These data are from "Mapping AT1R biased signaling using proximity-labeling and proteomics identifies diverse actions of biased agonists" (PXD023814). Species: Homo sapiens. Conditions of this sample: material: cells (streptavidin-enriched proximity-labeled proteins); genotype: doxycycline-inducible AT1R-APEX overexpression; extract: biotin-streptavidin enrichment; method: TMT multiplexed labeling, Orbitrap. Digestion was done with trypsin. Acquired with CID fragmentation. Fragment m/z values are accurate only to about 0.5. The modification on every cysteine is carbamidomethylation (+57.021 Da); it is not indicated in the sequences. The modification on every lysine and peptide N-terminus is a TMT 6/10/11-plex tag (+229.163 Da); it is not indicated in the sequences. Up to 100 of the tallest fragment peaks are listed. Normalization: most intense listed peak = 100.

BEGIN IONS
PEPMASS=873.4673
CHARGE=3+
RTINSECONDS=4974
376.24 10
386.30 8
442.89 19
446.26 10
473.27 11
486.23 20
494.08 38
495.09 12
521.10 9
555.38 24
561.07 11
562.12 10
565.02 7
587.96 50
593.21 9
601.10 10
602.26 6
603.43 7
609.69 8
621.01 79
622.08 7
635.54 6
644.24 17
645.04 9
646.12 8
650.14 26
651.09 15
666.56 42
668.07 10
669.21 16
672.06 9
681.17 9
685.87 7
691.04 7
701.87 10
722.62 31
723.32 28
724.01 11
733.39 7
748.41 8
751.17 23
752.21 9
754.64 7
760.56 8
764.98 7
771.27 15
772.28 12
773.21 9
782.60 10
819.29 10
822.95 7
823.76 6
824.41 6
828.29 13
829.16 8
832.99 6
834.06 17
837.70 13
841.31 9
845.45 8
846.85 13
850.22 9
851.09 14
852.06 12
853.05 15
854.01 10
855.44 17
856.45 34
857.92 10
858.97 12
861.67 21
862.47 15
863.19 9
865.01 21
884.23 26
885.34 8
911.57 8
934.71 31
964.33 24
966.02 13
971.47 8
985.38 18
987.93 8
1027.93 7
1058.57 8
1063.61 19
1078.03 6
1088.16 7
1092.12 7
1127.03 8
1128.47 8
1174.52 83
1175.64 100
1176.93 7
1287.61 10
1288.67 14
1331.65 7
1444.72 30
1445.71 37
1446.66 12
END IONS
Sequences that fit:
1) QDAQVISSCIIPINVTGVGFDR | confident, 99%
Elemental formula: C111[13C]4H189N30[15N]O36S; Error: +2.4 ppm; Protein's organism: Homo sapiens; Observed mass: 2617.380 Da; Residues whose order the peaks leave open: Q1-D2, A3-Q4, V5-I6, C9-I10, P12-I13, G19-R22
Peak assignments:
376.24: y7²⁺
473.27: b2
494.08: y4
495.09: y4 iso1
587.96: y11²⁺
593.21: y5
644.24: y12²⁺ or a4
650.14: y6
672.06: b4
722.62: b11²⁺
751.17: y7
752.21: y7 iso1
771.27: b5 or b12²⁺
824.41: y15²⁺
850.22: y8
884.23: b6
885.34: b6 iso1
934.71: b15²⁺
964.33: y9
971.47: b7
1058.57: b8
1174.52: y11
1287.61: y12
1331.65: b10
1444.72: b11